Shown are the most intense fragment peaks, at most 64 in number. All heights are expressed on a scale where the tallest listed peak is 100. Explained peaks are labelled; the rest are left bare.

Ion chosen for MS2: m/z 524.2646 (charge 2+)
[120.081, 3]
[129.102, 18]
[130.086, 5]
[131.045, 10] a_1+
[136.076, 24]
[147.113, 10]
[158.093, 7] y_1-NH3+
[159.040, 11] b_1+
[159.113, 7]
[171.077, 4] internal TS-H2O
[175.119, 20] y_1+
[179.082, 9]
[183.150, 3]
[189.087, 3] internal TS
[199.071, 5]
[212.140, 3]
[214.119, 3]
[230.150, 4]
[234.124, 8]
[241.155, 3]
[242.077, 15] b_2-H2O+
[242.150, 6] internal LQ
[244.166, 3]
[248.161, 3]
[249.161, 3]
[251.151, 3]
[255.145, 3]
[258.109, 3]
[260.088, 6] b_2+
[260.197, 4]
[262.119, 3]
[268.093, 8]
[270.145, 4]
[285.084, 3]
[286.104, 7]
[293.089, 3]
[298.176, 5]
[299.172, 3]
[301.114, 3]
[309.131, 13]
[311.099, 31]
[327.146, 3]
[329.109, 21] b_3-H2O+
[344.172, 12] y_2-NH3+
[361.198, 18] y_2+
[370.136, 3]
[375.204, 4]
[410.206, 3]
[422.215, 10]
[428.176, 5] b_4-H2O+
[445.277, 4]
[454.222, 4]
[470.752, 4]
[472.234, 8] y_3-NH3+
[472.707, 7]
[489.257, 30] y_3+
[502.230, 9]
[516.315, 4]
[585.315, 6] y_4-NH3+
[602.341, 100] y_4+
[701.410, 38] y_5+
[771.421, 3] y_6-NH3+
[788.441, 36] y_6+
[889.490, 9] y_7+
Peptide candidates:
1. [Carbamyl]-DTSVLQWR | secure
Matched intensity: 58% | From protein: Echinoderm microtubule-associated protein-like 2 (EML2, O95834) | Residues: 640-647 | Precursor neutral mass: 1046.515 Da | Order not fixed by the main ion series: none

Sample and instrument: The sample was taken from Homo sapiens. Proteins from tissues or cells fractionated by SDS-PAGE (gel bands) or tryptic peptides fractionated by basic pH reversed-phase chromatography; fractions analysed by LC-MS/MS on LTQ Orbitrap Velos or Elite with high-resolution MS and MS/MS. Sample conditions: clinical group: histologically normal; time: adult; material: CD4+ T cells; extract: basic reversed-phase peptide fractionation; method: basic reversed-phase fractionation, LTQ Orbitrap Elite; fraction: 07. Digestion was done with trypsin. Frag. method: HCD.